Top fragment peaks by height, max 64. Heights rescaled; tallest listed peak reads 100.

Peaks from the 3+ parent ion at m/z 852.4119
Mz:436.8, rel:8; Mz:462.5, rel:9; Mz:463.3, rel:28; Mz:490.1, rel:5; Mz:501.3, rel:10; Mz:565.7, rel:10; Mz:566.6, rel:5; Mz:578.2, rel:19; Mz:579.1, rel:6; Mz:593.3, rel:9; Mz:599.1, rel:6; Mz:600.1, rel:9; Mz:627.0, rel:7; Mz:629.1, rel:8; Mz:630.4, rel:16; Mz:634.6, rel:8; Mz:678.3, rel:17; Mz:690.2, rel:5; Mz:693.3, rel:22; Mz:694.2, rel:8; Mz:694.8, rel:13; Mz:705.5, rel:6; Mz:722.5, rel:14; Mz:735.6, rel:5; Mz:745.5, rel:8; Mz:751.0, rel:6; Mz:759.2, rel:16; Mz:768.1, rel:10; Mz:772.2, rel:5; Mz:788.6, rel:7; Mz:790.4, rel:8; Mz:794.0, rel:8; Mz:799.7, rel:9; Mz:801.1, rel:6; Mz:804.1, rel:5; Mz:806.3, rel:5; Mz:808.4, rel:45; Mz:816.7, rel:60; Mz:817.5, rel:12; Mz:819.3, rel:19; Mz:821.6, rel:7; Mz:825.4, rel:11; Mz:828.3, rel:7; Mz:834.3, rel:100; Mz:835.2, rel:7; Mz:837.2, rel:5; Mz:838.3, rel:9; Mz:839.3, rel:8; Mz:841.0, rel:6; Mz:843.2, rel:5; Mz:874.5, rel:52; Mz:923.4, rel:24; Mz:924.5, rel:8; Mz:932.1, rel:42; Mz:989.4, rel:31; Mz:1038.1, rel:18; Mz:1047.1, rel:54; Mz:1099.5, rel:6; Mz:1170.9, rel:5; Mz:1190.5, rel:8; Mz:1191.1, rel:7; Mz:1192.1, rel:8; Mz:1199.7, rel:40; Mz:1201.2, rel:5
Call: (+229.16)-RK(+229.16)EEEEEEDDDDDSK(+229.16)
Confidence: 99%
Competing matches: -
Modified residues: a TMT 6/10/11-plex tag on the N-terminus, a TMT 6/10/11-plex tag on K2 and a TMT 6/10/11-plex tag on K15
Chemical formula: C95[13C]12H170N23[15N]3O45
Mass error: +0.5 ppm
Cleavages seen: 11 of 14
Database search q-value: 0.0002
Taxon: Homo sapiens
Measured neutral mass: 2554.214 Da
Order not fixed by the main ion series: R1-E3, S14-K15
Matched peaks:
mz,ion
436.8,b3 2+
462.5,y6 2+
463.3,y2
501.3,b4 2+
565.7,b5 2+
578.2,y3
579.1,y3 isotope
630.4,b6 2+
693.3,y4
694.2,y4 isotope
694.8,b7 2+
759.2,b8 2+
790.4,y5-H2O
808.4,y5
816.7,b9 2+
874.5,b10 2+
923.4,y6
924.5,y6 isotope
932.1,b11 2+
989.4,b12 2+
1038.1,b13-H2O 2+
1047.1,b13 2+

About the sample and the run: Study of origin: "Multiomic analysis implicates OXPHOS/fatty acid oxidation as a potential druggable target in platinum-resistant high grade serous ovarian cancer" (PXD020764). The biological material was derived from Homo sapiens. Sample details: material: cells; health: high grade serous ovarian cancer; extract: acetyl-lysine peptide enrichment (acetylome); multiplexed conditions: cell line pairs (platinum-sensitive and resistant), carboplatin 8 h, 24 h or vehicle, plus bridge channel. The protease used was trypsin. Note that the data were acquired on Orbitrap Fusion with CID fragmentation. Low-resolution MS/MS; allow 0.5 m/z on fragment masses.